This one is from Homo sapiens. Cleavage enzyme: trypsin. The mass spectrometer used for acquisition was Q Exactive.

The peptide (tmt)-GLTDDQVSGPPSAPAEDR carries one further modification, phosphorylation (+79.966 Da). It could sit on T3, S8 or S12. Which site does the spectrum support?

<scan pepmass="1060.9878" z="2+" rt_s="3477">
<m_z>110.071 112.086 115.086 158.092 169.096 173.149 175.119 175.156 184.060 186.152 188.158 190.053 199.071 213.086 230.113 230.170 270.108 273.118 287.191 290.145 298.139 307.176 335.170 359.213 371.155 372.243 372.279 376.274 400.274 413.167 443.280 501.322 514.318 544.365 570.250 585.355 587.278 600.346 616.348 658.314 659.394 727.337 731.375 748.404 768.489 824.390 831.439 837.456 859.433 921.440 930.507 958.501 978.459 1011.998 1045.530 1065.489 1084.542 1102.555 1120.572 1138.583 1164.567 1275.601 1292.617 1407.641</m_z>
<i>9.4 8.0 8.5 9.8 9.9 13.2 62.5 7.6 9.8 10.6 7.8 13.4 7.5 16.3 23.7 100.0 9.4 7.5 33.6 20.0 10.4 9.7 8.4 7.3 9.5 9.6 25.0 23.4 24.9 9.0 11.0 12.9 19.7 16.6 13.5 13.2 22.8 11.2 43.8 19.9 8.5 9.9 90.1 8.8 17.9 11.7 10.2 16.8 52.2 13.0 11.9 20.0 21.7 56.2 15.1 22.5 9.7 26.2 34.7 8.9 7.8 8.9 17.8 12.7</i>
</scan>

The site that agrees with b8 at 1045.530 and b9 at 1102.555 is S12 and not S8. Fits S12, not T3: b4 at 616.348, b5 at 731.375 and b6 at 859.433. Modification site S12, peptide (tmt)-GLTDDQVSGPPS(ph)APAEDR.

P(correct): 0.99
Fragment matches:
y1 175.119
y2 290.145
y5 587.278
y6 658.314
b1 287.191
b2 400.274
b3 501.322
b4 616.348
b5 731.375
b6 859.433
b7 958.501
b8 1045.530
b9 1102.555
y1-17 158.092
y2-17 273.118
y5-17 570.250
y7-98 727.337
y8-98 824.390
y9-98 921.440
y10-98 978.459
y11-98 1065.489
y12-98 1164.567
y13-98 1292.617
y14-98 1407.641
b9-18 1084.542
a2 372.279
a6 831.439
a7 930.507
precursor-98^2+ 1011.998
int. AP 169.096
int. PAE 298.139
int. PAED 413.167
R-17 immonium 112.086
tag ion 230.170